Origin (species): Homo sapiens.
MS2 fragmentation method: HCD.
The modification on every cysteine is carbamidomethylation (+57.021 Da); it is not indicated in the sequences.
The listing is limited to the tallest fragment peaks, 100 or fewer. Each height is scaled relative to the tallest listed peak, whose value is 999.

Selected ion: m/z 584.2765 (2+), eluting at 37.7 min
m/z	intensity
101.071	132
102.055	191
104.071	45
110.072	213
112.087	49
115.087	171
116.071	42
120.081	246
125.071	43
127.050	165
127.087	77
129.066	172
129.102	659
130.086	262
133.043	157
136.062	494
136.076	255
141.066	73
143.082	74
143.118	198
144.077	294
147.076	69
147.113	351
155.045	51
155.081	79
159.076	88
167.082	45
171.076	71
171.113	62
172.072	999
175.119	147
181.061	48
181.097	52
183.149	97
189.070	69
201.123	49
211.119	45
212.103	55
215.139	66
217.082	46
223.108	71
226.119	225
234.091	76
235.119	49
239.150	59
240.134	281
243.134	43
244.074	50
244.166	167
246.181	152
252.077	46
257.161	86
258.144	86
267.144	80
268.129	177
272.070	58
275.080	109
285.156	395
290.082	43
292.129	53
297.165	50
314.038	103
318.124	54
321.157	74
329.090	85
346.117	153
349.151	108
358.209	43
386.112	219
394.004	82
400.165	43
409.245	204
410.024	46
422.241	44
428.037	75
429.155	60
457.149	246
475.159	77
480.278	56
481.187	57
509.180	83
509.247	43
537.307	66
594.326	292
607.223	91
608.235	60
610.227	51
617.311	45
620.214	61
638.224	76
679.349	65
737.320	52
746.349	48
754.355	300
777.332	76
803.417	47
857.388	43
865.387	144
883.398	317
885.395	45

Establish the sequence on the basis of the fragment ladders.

Precursor m/z = 584.2765, charge = 2+, neutral mass = 1166.538 Da.

y-ion series, C-terminus onward, starting at 19.018 (water plus a proton):
y1 147.113: +128.095 = K
y2 246.181: +99.068 = V
y3 409.245: +163.064 = Y
y4 480.278: +71.033 = A
y5 537.307: +57.029 = G
y6 594.326: +57.019 = G
y7 754.355: +160.029 = C(+57.02)
y8 883.398: +129.043 = E
Whole peptide (MH+) minus the last y ion: 284.15 = possibly Q + R

b ladder (N-terminus first), start = proton (1.007):
b2 172.072: +171.065 = possibly G + N
b3 285.156: +113.084 = L/I

What the steps support is [171.065 Da]LECGGAYVK; they leave the rest open. L is written for L/I.

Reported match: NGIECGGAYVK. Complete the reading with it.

171.065: NG, 171.064 by calculation
Total: 1166.539 Da calculated, 1166.538 Da from the precursor.

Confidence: 0.99
Identified fragments:
mz,ion
147.11,y1
246.18,y2
409.25,y3
480.28,y4
537.31,y5
594.33,y6
754.36,y7
883.40,y8
172.07,b2
285.16,b3
129.10,y1-H2O
130.09,y1-NH3
865.39,y8-H2O
155.05,b2-NH3
267.14,b3-H2O
268.13,b3-NH3
144.08,a2
257.16,a3
275.08,int. CGG
292.13,int. GAY
346.12,int. CGGA
349.15,int. GGAY
102.06,Imm-E
133.04,Imm-C(cam)
136.08,Imm-Y